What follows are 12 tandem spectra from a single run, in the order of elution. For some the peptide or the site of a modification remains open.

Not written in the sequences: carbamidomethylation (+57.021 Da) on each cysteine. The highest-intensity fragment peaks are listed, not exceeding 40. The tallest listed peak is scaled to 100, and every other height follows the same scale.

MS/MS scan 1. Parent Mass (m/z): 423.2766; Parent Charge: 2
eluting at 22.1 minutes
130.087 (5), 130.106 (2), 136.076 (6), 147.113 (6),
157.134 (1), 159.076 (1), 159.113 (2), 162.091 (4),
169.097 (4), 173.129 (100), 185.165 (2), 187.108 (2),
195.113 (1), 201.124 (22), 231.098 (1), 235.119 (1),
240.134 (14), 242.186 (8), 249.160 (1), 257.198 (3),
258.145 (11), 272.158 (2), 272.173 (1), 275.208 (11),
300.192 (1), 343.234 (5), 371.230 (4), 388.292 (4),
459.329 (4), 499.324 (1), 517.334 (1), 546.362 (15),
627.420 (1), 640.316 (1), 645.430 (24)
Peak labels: a2 (173.129), y6 (645.430), b2 (201.124), y5 (546.362), VSA-H2O internal (240.134), y2 (275.208), VSA internal (258.145), LK internal (242.186), y1 (147.113), y1-NH3 (130.087), y4 (459.329), y3 (388.292), IVSA internal (371.230), VS-H2O internal (169.097), y2-H2O (257.198), VS internal (187.108), VS-CO internal (159.113), SA internal (159.076), b3 (300.192), y6-H2O (627.420)
Suggested sequence: SIVSALKK (very likely)
Modified residues: none; Bond coverage: 6 of 7

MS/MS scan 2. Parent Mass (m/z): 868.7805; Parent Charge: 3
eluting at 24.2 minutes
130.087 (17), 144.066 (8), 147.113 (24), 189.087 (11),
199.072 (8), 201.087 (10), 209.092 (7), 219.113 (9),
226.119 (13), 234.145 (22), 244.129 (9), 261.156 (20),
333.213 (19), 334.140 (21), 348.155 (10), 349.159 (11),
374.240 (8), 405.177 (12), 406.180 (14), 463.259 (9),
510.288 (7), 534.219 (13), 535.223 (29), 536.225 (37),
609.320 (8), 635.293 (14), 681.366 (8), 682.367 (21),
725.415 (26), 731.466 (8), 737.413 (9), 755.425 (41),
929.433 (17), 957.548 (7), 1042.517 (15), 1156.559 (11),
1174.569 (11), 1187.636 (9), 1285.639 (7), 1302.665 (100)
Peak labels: none
Suggested sequence: no confident match

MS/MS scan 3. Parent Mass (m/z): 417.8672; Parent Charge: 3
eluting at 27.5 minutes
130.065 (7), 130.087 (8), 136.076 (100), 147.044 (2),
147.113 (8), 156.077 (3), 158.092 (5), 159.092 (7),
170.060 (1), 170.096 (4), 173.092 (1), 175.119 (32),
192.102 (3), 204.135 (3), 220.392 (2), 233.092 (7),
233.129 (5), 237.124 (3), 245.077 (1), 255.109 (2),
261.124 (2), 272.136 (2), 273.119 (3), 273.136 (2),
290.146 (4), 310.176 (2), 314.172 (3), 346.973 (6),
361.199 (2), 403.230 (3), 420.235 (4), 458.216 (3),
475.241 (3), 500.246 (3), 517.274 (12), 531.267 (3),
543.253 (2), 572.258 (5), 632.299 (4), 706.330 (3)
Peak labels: Imm-Y (136.076), y1 (175.119), y4 (517.274), Imm-W (159.092), y1-NH3 (158.092), NWRD internal (572.258), y2 (290.146), y5 (632.299), WRD internal (458.216), y2-NH3 (273.119), y3 (403.230), y4-NH3 (500.246), y2-H2O (272.136)
Suggested sequence: YNWRDNLDR (very likely)
Modified residues: none; Bond coverage: 5 of 8

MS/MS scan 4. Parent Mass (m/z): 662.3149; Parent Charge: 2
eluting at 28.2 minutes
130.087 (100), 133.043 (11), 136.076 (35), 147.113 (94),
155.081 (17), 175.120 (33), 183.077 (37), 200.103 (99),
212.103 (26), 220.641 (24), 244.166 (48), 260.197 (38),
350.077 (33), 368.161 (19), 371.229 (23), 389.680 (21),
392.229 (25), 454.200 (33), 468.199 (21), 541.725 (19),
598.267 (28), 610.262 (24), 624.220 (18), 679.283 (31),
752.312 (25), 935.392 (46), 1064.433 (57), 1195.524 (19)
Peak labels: none
Suggested sequence: no reliable match

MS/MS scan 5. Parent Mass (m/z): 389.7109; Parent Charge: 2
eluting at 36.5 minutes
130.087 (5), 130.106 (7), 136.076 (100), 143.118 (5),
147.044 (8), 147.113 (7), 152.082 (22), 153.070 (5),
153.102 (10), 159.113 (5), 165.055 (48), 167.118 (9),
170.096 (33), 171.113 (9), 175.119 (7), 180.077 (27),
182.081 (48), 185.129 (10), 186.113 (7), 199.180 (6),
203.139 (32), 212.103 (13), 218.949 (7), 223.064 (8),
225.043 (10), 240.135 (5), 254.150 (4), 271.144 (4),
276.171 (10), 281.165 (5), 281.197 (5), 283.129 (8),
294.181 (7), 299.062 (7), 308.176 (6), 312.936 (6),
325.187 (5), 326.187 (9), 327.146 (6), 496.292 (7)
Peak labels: none
Suggested sequence: none found

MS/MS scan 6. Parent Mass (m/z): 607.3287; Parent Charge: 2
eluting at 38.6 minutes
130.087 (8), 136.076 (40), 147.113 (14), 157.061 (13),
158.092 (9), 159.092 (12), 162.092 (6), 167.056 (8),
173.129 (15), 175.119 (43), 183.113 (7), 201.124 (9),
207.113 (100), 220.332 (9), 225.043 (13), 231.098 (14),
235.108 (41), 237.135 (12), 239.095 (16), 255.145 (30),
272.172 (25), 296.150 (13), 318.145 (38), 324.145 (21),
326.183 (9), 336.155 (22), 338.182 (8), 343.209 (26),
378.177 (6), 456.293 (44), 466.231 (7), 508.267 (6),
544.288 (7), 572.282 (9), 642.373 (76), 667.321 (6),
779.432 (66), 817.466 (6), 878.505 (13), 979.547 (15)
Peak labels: none
Suggested sequence: no confident match

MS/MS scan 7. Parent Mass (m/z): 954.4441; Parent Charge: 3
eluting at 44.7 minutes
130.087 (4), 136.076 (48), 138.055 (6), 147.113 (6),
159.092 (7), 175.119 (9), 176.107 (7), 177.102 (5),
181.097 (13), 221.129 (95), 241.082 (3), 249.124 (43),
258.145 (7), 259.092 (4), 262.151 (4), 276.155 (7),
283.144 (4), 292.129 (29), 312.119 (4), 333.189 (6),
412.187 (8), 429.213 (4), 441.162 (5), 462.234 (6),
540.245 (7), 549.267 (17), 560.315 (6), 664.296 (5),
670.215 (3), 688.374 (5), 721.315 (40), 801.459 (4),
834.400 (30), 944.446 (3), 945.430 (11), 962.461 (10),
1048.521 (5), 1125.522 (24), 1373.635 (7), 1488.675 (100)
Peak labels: none
Suggested sequence: none found

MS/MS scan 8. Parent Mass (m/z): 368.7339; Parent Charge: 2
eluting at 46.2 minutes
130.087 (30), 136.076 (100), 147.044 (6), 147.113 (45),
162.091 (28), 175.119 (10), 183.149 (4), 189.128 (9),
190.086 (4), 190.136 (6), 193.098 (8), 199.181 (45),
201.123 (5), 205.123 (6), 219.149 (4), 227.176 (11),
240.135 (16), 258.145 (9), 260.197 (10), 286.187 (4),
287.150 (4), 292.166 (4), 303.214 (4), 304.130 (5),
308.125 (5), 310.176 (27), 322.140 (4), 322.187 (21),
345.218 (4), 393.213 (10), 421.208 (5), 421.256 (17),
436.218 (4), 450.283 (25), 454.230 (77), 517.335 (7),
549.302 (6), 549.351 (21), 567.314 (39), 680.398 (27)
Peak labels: none
Suggested sequence: unassigned

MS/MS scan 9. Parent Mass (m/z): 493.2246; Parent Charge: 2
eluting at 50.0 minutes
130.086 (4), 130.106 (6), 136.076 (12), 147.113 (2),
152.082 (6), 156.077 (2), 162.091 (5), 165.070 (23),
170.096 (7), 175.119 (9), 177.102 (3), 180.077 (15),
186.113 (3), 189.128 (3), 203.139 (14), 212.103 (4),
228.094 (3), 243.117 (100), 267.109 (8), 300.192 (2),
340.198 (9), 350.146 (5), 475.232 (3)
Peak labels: none
Suggested sequence: unidentified

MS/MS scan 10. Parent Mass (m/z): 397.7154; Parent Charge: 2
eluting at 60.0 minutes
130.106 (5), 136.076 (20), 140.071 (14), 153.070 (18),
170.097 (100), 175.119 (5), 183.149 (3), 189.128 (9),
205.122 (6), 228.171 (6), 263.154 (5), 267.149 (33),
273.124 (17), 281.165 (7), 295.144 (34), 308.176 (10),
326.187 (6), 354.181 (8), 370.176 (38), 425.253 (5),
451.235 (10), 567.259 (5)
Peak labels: none
Suggested sequence: not identified

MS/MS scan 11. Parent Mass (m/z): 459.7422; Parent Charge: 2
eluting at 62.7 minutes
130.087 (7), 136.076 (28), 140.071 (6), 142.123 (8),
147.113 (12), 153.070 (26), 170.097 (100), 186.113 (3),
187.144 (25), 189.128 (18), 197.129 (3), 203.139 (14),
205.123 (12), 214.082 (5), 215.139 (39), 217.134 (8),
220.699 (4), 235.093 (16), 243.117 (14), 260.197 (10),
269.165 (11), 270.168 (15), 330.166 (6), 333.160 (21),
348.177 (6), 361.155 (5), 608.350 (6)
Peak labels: none
Suggested sequence: no confident match

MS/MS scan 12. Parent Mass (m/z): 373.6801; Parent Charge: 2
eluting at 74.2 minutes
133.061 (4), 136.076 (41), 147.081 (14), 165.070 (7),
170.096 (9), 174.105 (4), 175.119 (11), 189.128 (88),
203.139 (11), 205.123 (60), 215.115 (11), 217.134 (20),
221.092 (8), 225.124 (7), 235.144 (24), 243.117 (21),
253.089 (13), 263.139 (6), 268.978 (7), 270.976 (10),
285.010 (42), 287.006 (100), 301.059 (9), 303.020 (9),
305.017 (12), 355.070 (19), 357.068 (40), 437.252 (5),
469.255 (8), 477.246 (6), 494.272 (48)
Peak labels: none
Suggested sequence: unidentified

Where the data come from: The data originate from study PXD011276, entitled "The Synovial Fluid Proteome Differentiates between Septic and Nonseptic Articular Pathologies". Source organism: Equus caballus. The study profiles the equine synovial fluid proteome to find protein markers that separate septic from non-septic joint disease, and osteoarthritis from osteochondrosis. Synovial fluid from clinically diagnosed horses and from healthy abattoir joints was compared by label-free quantitative proteomics. The runs here cover the healthy, osteoarthritis and osteochondrosis groups. The sample: material: synovial fluid; health: osteoarthritis; extract: ProteoMiner low-abundance protein enrichment, on-bead tryptic digest. Digestion enzyme: trypsin. The mass spectrometer was Q Exactive.